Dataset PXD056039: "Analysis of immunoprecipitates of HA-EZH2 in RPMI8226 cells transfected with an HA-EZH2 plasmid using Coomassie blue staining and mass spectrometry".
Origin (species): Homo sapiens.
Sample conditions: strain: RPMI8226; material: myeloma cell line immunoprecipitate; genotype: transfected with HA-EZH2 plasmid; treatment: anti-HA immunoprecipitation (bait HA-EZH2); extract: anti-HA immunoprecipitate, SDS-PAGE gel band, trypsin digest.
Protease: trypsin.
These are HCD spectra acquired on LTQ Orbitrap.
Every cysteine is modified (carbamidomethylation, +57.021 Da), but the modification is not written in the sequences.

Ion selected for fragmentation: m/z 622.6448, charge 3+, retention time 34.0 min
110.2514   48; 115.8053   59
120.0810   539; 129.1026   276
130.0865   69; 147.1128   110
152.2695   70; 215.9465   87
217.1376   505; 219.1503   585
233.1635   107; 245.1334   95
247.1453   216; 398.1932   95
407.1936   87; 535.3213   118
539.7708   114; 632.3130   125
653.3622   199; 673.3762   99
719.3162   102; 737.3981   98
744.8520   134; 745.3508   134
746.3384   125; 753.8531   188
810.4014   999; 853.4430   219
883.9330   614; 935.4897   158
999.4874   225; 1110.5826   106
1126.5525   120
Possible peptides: {"VFLQDHCLAEGYGTKK": 0.99}
Precursor error: -0.9 ppm
From protein: NF-kappa-B-repressing factor (NKRF, O15226)
Protein's organism: Homo sapiens
Observed mass: 1864.913 Da
Residues the ladder does not order: Q4-D5, C7-L8, A9-E10, G11-K15
Fragment ions:
imm F: 120.0810
y1-H2O: 129.1026
y1-NH3: 130.0865
y1: 147.1128
a2: 219.1503
b2: 247.1453
y11^2+: 632.3130
y6: 653.3622
y13-H2O^2+: 744.8520
y13-NH3^2+: 745.3508
y13^2+: 753.8531
y14^2+: 810.4014
y8: 853.4430
y15^2+: 883.9330
y10: 1126.5525